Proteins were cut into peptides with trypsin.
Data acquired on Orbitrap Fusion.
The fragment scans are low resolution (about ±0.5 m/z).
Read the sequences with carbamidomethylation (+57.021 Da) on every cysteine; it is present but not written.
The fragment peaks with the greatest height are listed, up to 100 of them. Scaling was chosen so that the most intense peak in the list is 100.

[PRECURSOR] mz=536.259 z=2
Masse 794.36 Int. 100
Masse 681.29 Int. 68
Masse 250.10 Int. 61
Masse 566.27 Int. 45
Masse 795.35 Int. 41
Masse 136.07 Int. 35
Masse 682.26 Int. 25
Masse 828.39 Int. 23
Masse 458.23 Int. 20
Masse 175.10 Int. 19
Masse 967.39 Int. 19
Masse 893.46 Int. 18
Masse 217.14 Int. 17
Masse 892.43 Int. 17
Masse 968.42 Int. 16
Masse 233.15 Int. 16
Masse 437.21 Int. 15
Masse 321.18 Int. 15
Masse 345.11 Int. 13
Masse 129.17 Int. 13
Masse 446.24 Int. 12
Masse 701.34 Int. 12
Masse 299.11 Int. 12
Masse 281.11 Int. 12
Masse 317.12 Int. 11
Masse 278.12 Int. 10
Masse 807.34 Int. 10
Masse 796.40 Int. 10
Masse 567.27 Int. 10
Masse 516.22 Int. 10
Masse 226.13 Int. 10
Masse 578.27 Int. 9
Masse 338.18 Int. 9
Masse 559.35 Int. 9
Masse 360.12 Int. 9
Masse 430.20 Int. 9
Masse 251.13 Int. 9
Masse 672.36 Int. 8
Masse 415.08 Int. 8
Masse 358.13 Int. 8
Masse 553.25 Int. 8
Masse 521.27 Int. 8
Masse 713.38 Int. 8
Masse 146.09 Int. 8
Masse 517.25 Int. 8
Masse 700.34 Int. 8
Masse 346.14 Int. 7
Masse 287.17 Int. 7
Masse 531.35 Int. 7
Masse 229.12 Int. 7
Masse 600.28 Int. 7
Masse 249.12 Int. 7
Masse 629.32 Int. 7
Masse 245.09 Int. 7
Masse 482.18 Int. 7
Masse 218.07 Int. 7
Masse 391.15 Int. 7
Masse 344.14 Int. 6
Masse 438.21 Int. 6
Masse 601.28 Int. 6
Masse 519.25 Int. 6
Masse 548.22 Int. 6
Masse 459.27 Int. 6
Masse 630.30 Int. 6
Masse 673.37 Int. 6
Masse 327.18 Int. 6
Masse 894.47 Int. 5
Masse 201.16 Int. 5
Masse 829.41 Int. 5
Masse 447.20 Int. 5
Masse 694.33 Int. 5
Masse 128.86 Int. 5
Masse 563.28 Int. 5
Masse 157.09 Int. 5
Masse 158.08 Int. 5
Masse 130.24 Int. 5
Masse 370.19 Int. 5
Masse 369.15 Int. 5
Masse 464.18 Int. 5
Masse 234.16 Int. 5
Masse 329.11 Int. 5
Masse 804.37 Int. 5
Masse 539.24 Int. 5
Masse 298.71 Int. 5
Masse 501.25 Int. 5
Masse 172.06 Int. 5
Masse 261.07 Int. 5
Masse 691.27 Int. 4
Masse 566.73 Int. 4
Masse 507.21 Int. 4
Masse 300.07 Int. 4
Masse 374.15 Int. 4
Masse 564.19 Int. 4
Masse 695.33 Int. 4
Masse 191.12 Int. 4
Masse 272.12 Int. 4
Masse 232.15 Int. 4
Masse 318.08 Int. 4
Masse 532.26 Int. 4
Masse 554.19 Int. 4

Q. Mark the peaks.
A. 175.10 is y1 +R, 338.18 is y2 +Y, 437.21 is y3 +V, 566.27 is y4 +E, 681.29 is y5 +D, 794.36 is y6 +L, 278.12 is b2 +NY, 391.15 is b3 +L, 157.09 is y1-H2O, 321.18 is y2-NH3, 548.22 is y4-H2O, 261.07 is b2-NH3, 374.15 is b3-NH3, 250.10 is a2, 136.07 is Imm-Y, 438.21 is y3 isotope, 682.26 is y5 isotope, 795.35 is y6 isotope

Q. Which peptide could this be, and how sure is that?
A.
1. NYLDEVYR (99%)